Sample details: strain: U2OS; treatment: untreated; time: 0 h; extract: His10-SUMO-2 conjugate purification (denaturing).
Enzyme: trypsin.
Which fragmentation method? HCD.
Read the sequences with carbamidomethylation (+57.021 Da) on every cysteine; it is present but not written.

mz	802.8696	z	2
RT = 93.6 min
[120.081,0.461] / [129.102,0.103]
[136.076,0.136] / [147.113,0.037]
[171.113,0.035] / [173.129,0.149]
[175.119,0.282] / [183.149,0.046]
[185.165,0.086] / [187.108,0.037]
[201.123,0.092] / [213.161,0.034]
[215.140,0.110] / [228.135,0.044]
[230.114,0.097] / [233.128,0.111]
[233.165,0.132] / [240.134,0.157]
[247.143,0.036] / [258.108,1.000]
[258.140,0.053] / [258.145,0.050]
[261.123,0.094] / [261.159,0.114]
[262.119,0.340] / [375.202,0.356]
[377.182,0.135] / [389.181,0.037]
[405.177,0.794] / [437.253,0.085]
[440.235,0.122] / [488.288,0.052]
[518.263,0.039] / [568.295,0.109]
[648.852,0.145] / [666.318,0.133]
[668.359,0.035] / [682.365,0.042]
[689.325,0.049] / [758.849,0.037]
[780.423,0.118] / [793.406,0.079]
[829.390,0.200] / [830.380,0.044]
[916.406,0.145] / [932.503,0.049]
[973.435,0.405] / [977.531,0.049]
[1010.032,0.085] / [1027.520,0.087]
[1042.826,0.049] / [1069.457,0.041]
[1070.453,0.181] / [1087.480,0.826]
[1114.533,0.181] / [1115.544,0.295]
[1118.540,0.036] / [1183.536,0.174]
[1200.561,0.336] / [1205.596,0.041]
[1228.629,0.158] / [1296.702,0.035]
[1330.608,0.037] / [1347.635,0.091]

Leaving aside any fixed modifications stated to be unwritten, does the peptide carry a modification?
Yes, the peptide is modified: carbamylation on the N-terminus.

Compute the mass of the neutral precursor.
Multiplying (m/z − 1.00728) by 2 gives a neutral mass of 1603.725 Da.

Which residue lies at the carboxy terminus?
It is arginine (R).

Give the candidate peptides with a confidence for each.
[+43.0058]-DVFLNGSYNDYVR
Reliability: 0.99

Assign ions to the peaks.
120.081 [imm. F], 136.076 [imm. Y], 175.119 [y(1)], 228.135 [LN internal], 230.114 [a(2)], 233.165 [FL-CO internal], 247.143 [VF internal], 258.108 [b(2)], 261.159 [FL internal], 375.202 [FLN internal], 377.182 [a(3)], 405.177 [b(3)], 437.253 [y(3)], 518.263 [b(4)], 666.318 [y(5)], 689.325 [b(6)], 829.390 [y(6)], 916.406 [y(7)], 973.435 [y(8)], 1069.457 [y(9)-H2O], 1070.453 [y(9)-NH3], 1087.480 [y(9)], 1183.536 [y(10)-NH3], 1200.561 [y(10)], 1330.608 [y(11)-NH3], 1347.635 [y(11)]